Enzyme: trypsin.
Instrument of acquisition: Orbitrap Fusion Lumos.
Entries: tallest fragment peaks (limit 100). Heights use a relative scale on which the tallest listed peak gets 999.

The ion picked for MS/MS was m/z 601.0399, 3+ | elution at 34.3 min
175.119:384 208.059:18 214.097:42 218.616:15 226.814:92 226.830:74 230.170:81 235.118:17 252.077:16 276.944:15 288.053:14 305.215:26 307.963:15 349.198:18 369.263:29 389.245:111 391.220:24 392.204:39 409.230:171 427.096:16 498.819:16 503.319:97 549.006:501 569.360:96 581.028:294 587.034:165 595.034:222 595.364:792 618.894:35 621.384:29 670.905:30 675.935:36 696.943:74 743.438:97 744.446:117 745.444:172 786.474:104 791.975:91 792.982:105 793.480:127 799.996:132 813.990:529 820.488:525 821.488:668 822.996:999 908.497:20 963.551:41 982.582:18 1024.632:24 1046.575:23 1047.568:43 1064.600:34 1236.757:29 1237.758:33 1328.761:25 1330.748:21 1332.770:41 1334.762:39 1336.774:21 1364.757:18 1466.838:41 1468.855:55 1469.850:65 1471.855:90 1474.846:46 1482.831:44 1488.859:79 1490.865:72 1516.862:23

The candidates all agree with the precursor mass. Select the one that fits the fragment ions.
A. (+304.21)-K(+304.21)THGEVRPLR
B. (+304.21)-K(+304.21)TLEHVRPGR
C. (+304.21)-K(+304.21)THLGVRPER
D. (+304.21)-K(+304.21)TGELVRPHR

Choice D ((+304.21)-K(+304.21)TGELVRPHR).

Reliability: confident
What each peak is: 175.119 -> y1+, 409.230 -> y3+, 389.245 -> y6++, 963.551 -> y8+, 1064.600 -> y9+, 369.263 -> b1++, 1024.632 -> b4+, 569.360 -> b5++, 618.894 -> b6++, 696.943 -> b7++, 813.990 -> b9++, 391.220 -> y3-H2O+, 392.204 -> y3-NH3+, 1046.575 -> y9-H2O+, 1047.568 -> y9-NH3+, 595.034 -> precursor-H2O+++, 595.364 -> precursor-NH3+++, 305.215 -> whole tag